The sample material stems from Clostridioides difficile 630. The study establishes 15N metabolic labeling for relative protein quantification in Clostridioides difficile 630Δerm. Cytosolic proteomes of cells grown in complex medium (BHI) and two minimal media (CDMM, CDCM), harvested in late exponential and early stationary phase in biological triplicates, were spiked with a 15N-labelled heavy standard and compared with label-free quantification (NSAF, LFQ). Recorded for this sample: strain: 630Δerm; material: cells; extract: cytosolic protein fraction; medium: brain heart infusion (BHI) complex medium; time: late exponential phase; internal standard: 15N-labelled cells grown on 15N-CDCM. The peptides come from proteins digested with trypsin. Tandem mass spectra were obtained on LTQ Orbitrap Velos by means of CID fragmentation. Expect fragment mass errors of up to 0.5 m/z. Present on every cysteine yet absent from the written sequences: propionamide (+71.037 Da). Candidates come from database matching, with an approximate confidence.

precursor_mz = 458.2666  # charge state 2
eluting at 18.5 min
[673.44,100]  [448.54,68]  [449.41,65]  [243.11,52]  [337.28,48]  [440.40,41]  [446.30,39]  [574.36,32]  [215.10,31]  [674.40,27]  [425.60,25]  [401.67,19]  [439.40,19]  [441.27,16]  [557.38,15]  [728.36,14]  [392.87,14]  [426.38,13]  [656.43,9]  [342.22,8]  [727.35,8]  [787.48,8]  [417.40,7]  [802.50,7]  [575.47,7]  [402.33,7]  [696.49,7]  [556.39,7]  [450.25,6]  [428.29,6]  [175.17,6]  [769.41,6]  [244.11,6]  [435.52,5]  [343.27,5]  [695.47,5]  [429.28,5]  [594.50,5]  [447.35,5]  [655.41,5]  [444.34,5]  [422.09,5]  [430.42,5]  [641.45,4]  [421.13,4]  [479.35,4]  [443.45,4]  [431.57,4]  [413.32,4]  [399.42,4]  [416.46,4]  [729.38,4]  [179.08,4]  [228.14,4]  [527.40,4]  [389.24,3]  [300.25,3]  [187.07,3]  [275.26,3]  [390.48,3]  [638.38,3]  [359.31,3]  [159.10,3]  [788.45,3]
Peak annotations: 215.10 (a2); 243.11 (b2); 275.26 (y2); 337.28 (y6^2); 342.22 (b3); 389.24 (y3); 392.87 (y7-H2O^2); 401.67 (y7^2); 428.29 (y4-H2O); 446.30 (y4); 447.35 (y4 M+1); 527.40 (b5); 556.39 (y5-H2O); 557.38 (y5-NH3); 574.36 (y5); 575.47 (y5 M+1); 641.45 (b6); 655.41 (y6-H2O); 656.43 (y6-NH3); 673.44 (y6); 674.40 (y6 M+1); 769.41 (b7); 802.50 (y7)
First choice: LEVQGNKK - confident
Modifications: none
Formula: C39H70N12O13
Calculated monoisotopic mass: 914.5185 Da
Precursor error: +0.1 ppm
Backbone bonds with an ion: 7 of 7
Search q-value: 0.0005
Observed mass: 914.519 Da